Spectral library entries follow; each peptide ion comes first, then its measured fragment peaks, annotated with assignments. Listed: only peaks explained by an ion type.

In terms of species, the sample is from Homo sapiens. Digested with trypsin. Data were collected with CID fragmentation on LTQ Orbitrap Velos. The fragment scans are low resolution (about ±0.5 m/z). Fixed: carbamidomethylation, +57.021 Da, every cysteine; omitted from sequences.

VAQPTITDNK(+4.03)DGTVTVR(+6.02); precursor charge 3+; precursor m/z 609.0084
mz: 299.15, int: 416 (b3)
mz: 546.71, int: 1420 (y15-H2O+++ or y15-NH3+++)
mz: 552.49, int: 205 (y15+++)
mz: 638.45, int: 457 (y6)
mz: 639.31, int: 159 (y6 13C)
mz: 753.53, int: 665 (y7)
mz: 763.64, int: 10000 (y14++)
mz: 863.60, int: 486 (y16++)
Certainty: 0.99

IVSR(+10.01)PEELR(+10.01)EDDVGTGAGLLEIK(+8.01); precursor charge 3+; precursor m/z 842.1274
mz: 466.26, int: 660 (b4)
mz: 623.54, int: 600 (y5)
mz: 672.70, int: 2793 (b11++ or b19+++)
mz: 692.44, int: 1720 (b6)
mz: 693.39, int: 691 (b6 13C)
mz: 730.56, int: 9261 (b12++)
mz: 793.48, int: 1440 (a7)
mz: 808.48, int: 1048 (y8 or b14++)
mz: 887.58, int: 1950 (b16++)
mz: 909.62, int: 1109 (y9)
mz: 917.18, int: 613 (y17++)
mz: 934.54, int: 731 (b8)
mz: 951.61, int: 7063 (b18++)
mz: 966.42, int: 1113 (y10)
mz: 1007.79, int: 5390 (b19++)
mz: 1064.75, int: 3482 (b20++)
mz: 1065.61, int: 3725 (y11)
mz: 1066.61, int: 1070 (y11 13C)
mz: 1120.23, int: 1311 (b21-H2O++)
mz: 1128.87, int: 10000 (b21++)
mz: 1180.64, int: 946 (y12)
mz: 1185.67, int: 2142 (b22++)
mz: 1344.71, int: 597 (b11)
Certainty: 0.99

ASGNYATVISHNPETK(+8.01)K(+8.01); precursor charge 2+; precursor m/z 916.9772
mz: 392.22, int: 863 (y3)
mz: 476.07, int: 713 (b5-NH3)
mz: 493.12, int: 837 (b5)
mz: 547.12, int: 986 (b6-NH3)
mz: 600.33, int: 1030 (y5-H2O)
mz: 618.30, int: 5742 (y5)
mz: 619.34, int: 673 (y5 13C)
mz: 635.32, int: 611 (y11++)
mz: 648.19, int: 1005 (b7-NH3)
mz: 715.35, int: 1498 (y6-NH3)
mz: 716.37, int: 658 (y6-NH3 13C)
mz: 732.37, int: 3069 (y6)
mz: 733.34, int: 901 (y6 13C)
mz: 752.46, int: 1311 (y13++)
mz: 837.79, int: 1295 (y15++)
mz: 852.33, int: 920 (y7-NH3)
mz: 859.38, int: 1151 (b9-H2O)
mz: 869.40, int: 3220 (y7)
mz: 870.39, int: 904 (y7 13C)
mz: 881.49, int: 3064 (y16++)
mz: 938.35, int: 634 (y8-H2O)
mz: 956.41, int: 8418 (y8)
mz: 957.41, int: 2245 (y8 13C)
mz: 1051.50, int: 1240 (y9-H2O)
mz: 1069.47, int: 10000 (y9)
mz: 1070.46, int: 3311 (y9 13C)
mz: 1083.49, int: 715 (b11-H2O)
mz: 1084.35, int: 783 (b11-NH3)
mz: 1101.38, int: 1316 (b11)
mz: 1151.60, int: 645 (y10-NH3)
mz: 1168.54, int: 5049 (y10)
mz: 1169.52, int: 1943 (y10 13C)
mz: 1198.45, int: 1018 (b12-NH3)
mz: 1215.46, int: 4238 (b12)
mz: 1216.48, int: 2356 (b12 13C)
mz: 1269.53, int: 6533 (y11)
mz: 1270.59, int: 3655 (y11 13C)
mz: 1322.73, int: 643 (y12-H2O)
mz: 1340.63, int: 3958 (y12)
mz: 1341.68, int: 1953 (y12 13C)
mz: 1441.52, int: 1683 (b14)
mz: 1442.55, int: 819 (b14 13C)
mz: 1503.68, int: 880 (y13)
mz: 1542.53, int: 1003 (b15)
Certainty: 0.99

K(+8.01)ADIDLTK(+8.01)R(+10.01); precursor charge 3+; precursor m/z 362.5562
mz: 185.14, int: 872 (y1)
mz: 268.21, int: 4839 (y4++)
mz: 321.28, int: 1963 (y2)
mz: 382.23, int: 2671 (y6++)
mz: 422.31, int: 3210 (y3)
mz: 439.85, int: 3289 (y7++)
mz: 475.24, int: 10000 (y8++)
mz: 535.26, int: 1215 (y4)
mz: 551.20, int: 1025 (b5)
mz: 650.44, int: 823 (y5)
Certainty: 0.99